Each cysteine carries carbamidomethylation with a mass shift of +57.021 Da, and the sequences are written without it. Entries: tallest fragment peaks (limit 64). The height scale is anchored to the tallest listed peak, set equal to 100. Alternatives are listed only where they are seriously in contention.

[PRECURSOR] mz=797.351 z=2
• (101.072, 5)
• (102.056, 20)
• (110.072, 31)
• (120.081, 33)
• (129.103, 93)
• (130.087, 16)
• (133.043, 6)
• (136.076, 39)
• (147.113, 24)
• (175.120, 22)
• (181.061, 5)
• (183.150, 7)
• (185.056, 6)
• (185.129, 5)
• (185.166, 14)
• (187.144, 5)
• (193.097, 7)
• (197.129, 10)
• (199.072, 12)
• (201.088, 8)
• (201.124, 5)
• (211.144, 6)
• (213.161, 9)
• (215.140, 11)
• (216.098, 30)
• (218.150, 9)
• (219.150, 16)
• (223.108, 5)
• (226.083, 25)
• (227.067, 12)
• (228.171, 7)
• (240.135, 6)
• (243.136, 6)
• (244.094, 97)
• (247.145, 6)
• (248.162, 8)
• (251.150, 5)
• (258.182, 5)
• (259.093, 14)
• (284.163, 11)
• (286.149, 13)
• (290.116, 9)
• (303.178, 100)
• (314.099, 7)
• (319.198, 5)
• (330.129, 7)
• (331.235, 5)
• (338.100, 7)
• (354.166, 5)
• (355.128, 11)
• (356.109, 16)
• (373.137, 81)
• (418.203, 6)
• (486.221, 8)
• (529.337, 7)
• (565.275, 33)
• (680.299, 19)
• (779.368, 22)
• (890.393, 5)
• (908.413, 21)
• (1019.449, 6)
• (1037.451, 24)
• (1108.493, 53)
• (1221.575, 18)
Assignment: NEEIAEEVDFDQR, 99%
Modifications: none
Share of listed intensity explained: 64%
Source protein: Multifunctional protein pyr-3 (pyr-3, Q7S8A6)
Location: 1796-1808
Organism: Neurospora crassa
Measured neutral mass: 1592.687 Da
Order not fixed by the main ion series: N1-E2
Matched peaks: 175.12 is y1; 303.18 is y2; 418.20 is y3; 565.28 is y4; 680.30 is y5; 779.37 is y6; 908.41 is y7; 1037.45 is y8; 1108.49 is y9; 1221.58 is y10; 244.09 is b2; 373.14 is b3; 486.22 is b4; 286.15 is y2-NH3; 890.39 is y7-H2O; 1019.45 is y8-H2O; 226.08 is b2-H2O; 227.07 is b2-NH3; 355.13 is b3-H2O; 356.11 is b3-NH3; 216.10 is a2; 185.13 is internal-IA; 201.09 is internal-AE; 215.14 is internal-EI-CO; 243.14 is internal-EI; 259.09 is internal-EE; 330.13 is internal-AEE; 101.07 is imm(Q); 102.06 is imm(E); 120.08 is imm(F)

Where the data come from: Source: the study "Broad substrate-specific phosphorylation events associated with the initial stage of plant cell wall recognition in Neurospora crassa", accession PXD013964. Source species: Neurospora crassa. Digestion: trypsin. The spectra were recorded on Q Exactive.